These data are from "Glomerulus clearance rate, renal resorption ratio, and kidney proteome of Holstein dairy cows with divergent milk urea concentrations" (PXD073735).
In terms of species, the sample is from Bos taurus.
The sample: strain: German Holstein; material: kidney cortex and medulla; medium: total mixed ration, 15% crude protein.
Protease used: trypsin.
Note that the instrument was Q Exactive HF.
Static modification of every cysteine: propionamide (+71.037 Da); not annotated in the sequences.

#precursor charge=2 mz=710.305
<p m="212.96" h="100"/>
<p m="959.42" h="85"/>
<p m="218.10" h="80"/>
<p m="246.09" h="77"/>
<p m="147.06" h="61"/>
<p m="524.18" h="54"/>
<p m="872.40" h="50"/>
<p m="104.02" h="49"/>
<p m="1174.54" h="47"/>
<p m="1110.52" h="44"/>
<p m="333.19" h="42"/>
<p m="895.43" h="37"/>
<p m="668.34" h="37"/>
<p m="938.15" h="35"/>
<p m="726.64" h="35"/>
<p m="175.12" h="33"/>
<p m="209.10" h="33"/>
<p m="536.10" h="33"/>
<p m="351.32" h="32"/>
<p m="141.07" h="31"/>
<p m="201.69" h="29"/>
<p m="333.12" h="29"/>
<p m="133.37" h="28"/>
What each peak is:
m/z 147.06: a1+
m/z 175.12: y1+
m/z 218.10: a2+
m/z 246.09: b2+
m/z 333.12: b3+
m/z 333.19: y3+
m/z 668.34: y6+
m/z 872.40: y8+
m/z 895.43: y9-CH4SO+
m/z 959.42: y9+
m/z 1110.52: y11-CH4SO+
m/z 1174.54: y11+
Peptide candidates:
#1 CASQSGM[Oxidation]TAYGTR (prob. 0.99)
Formula: C55H90N18O22S2 | Calculated mass: 1418.5918 Da | Explained intensity: 58% | Backbone bonds with an ion: 7 of 12 | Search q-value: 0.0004 | Taxon: Bos taurus | Neutral mass: 1418.595 Da | Residues whose order the peaks leave open: C1-A2, G6-M7, T8-Y10, G11-T12